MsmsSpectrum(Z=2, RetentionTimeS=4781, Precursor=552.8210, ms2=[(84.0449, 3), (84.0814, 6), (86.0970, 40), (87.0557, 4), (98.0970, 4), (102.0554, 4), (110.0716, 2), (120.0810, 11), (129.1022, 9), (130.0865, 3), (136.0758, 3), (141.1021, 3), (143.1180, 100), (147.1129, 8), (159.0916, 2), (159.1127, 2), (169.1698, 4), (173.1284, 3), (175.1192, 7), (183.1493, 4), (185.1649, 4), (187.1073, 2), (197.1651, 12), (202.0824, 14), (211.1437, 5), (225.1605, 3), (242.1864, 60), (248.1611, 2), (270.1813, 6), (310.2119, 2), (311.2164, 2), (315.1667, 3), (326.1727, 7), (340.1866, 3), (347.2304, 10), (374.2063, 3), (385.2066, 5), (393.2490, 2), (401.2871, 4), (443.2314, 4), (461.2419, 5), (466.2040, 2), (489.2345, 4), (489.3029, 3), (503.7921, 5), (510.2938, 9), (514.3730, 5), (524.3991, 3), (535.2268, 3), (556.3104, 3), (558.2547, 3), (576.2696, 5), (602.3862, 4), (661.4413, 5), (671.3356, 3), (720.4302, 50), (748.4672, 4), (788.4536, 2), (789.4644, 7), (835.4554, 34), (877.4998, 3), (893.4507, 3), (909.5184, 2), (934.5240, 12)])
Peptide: (cam)-LVDPLYSIK
Probability: 0.90
Modified residues: carbamidomethylation on the N-terminus
Formula: C52H85N11O15
Monoisotopic mass: 1103.6227 Da
Precursor error: +4.3 ppm
Bonds covered: 6 of 8
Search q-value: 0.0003
Protein: Glucosamine-6-phosphate deaminase 1 (GNPDA1, P46926)
Species: Homo sapiens
Precursor neutral mass: 1103.627 Da
Residues the ladder does not order: P4-L5, S7-I8
Peak annotations: 147.1129: y1, 347.2304: y3, 510.2938: y4, 720.4302: y6, 835.4554: y7, 934.5240: y8, 270.1813: b2, 385.2066: b3, 129.1022: y1-H2O, 130.0865: y1-NH3, 143.1180: a1, 242.1864: a2, 183.1493: internal-PL-CO, 211.1437: internal-PL, 326.1727: internal-DPL, 374.2063: internal-PLY, 461.2419: internal-PLYS, 489.2345: internal-DPLY, 84.0814: immonium K-NH3, 86.0970: immonium L/I, 136.0758: immonium Y

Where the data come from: Sample from Homo sapiens. Sample details: material: anti-Flag immunoprecipitate from whole-cell lysate; extract: Flag affinity pull-down, SDS-PAGE gel bands. The digestion used trypsin. Acquisition: HCD on Q Exactive HF.